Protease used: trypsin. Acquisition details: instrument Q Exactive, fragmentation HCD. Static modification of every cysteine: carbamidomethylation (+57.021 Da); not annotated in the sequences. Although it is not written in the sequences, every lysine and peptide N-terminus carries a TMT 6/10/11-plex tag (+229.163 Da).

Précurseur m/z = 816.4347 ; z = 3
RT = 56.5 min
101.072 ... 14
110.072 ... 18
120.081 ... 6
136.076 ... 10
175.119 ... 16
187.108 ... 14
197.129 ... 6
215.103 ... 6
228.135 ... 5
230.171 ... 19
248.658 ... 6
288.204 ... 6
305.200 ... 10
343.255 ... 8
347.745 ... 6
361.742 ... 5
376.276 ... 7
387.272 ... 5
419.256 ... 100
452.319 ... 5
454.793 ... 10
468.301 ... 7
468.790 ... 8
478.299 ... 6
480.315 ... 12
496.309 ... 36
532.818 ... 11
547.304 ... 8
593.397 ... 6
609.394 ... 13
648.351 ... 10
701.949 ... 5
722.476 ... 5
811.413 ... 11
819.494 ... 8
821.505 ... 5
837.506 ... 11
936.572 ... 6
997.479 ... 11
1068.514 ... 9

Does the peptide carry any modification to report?
Yes, the following: oxidation on H2.

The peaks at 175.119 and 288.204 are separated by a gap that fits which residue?
Observed difference: 113.085. Matching residue: leucine or isoleucine (L/I). Residue mass: 113.084.

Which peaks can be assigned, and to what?
ion	m/z
y1 +R	175.119
y2 +L	288.204
y3 +V	387.272
y4 +C	547.304
y5 +T	648.351
y6 +Y	811.413
y8 +GE	997.479
y9 +A	1068.514
b1 +L	343.255
b2 +H[+15.9949]	496.309
b2(2+)	248.658
b3 +I	609.394
b3(2+)	305.200
b4 +I	722.476
b4(2+)	361.742
b5 +D	837.506
b5(2+)	419.256
b6 +V	936.572
b6(2+)	468.790
b7(2+) +Q	532.818
b2-H2O	478.299
b5-H2O	819.494
int(DV-CO)	187.108
int(DV)	215.103
int(VQ)	228.135
imm Q	101.072
imm H	110.072
imm Y	136.076
tag ion	230.171

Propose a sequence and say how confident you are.
LH[+15.9949]IIDVQLSDAGEYTCVLR
Assignment confidence: probable

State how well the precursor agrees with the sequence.
The theoretical m/z is 816.4316, which gives an error of +3.8 ppm.

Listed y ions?
y1, y2, y3, y4, y5, y6, y8 and y9.

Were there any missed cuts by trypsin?
It has none.